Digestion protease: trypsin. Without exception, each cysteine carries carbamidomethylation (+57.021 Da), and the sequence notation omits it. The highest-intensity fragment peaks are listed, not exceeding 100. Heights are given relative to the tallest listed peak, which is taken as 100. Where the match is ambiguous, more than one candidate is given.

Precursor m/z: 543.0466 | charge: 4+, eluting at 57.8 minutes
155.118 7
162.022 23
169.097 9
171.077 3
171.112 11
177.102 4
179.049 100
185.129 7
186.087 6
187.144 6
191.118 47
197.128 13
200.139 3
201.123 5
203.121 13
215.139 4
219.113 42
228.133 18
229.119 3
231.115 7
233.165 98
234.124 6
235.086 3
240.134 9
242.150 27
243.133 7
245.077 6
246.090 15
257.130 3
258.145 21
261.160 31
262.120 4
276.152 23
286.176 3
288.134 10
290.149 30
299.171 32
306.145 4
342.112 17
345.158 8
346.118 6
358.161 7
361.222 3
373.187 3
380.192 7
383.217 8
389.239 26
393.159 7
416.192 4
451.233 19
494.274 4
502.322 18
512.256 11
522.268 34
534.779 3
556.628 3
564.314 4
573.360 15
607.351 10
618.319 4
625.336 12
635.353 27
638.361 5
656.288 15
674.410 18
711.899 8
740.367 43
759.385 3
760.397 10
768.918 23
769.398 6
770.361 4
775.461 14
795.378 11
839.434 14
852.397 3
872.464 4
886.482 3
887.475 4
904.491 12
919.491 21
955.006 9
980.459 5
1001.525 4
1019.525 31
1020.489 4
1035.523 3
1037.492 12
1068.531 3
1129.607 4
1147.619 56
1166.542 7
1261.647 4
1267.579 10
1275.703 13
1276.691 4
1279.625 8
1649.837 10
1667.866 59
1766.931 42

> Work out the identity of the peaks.
276.152 is y2+, 389.239 is y3+, 502.322 is y4+, 573.360 is y5+, 674.410 is y6+, 775.461 is y7+, 904.491 is y8+, 1019.525 is y9+, 1147.619 is y10+, 383.217 is y10+++, 1275.703 is y11+, 638.361 is y11++, 711.899 is y12++, 768.918 is y13++, 1766.931 is y15+, 919.491 is y16++, 955.006 is y17++, 261.160 is b2+, 1667.866 is b15+, 556.628 is b15+++, 258.145 is y2-H2O+, 886.482 is y8-H2O+, 887.475 is y8-NH3+, 1001.525 is y9-H2O+, 1129.607 is y10-H2O+, 760.397 is y13-NH3++, 1649.837 is b15-H2O+, 233.165 is a2+, 171.112 is internal AV, 185.129 is internal AL, 191.118 is internal FA-CO, 203.121 is internal VM-CO, 215.139 is internal LE-CO, 219.113 is internal FA, 231.115 is internal VM, 234.124 is internal NF-CO, 242.150 is internal AAV, 243.133 is internal LE, 245.077 is internal DE, 246.090 is internal MN, 262.120 is internal NF, 286.176 is internal TAL, 290.149 is internal FAA, 345.158 is internal VMN, 373.187 is internal AAVM, 393.159 is internal MNF

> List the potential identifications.
IFAAVMNFKKDETTALLEK
Est. probability: 0.99

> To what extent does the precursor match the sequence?
Theoretical m/z 543.0461; mass error +1.0 ppm.